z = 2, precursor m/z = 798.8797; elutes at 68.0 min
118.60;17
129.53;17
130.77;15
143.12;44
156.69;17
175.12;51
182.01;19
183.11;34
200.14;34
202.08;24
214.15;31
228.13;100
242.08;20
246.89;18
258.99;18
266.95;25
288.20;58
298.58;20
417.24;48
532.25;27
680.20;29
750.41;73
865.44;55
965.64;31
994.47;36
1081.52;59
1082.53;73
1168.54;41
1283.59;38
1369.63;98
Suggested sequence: LNSGGSSEDSFVEIR [very high]
Modified residues: none | Intensity explained: 66% | Bond coverage: 9 of 14 | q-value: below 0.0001 | From protein: Optineurin (Optn, Q8K3K8) | Protein positions: 178-192 | Order not shown by the fragments: L1-N2, S3-G5, S10-V12
Ion assignments:
175.12 → y1 +R
288.20 → y2 +I
417.24 → y3 +E
750.41 → y6 +SFV
865.44 → y7 +D
994.47 → y8 +E
1081.52 → y9 +S
1168.54 → y10 +S
1369.63 → y13 +SGG
228.13 → b2 +LN
532.25 → y9-H2O(2+)
200.14 → a2
202.08 → int. NS
1082.53 → y9 M+1

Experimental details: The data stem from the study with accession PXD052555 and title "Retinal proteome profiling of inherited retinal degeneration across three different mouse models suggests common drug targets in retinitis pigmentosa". Biological source: Mus musculus. The sample: material: retina; genotype: wild type; health: healthy; time: postnatal day 38; setting: dark rearing to postnatal day 28, then cyclic light rearing for 9 days; sex: male. The protein sample was treated with trypsin for digestion. The instrument in this experiment was Q Exactive; ions were fragmented by HCD.